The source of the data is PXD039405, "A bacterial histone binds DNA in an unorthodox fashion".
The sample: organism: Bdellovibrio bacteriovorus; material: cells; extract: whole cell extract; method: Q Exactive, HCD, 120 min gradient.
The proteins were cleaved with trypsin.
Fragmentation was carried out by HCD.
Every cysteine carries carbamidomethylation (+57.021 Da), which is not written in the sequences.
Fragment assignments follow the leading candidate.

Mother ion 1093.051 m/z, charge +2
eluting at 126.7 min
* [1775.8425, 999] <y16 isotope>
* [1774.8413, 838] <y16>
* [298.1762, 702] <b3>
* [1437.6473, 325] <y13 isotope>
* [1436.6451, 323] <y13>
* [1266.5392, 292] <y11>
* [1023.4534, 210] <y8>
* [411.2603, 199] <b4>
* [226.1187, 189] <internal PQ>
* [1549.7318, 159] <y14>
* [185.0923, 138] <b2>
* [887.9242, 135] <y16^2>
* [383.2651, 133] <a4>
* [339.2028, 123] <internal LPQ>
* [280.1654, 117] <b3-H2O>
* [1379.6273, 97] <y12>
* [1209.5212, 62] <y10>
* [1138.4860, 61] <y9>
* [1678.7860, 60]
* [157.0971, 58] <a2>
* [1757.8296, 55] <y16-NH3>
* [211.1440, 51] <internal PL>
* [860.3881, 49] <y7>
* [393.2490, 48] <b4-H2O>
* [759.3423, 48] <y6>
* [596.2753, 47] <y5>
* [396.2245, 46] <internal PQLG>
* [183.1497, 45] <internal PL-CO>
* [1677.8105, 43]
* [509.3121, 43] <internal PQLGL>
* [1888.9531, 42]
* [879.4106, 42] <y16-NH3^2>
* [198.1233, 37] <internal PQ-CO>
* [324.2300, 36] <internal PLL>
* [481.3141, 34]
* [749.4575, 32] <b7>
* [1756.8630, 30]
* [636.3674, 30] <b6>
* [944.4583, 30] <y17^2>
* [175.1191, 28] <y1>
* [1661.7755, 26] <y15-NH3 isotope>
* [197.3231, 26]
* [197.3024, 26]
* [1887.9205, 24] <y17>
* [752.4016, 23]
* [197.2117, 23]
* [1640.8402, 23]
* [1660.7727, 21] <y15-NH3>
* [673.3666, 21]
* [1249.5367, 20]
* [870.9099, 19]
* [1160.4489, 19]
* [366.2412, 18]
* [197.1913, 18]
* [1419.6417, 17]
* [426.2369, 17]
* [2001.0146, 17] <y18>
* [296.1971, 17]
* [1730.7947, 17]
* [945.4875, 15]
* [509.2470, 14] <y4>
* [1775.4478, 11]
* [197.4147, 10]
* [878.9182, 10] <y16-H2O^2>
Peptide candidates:
#1 SPLLPQLGLGADYTYSNGYR 0.99
Modified residues: none; Chemical formula: C99H149N25O31; Bonds covered: 15 of 19; Protein's organism: Escherichia coli; Order not shown by the fragments: S1-P2, P5-Q6, N17-Y19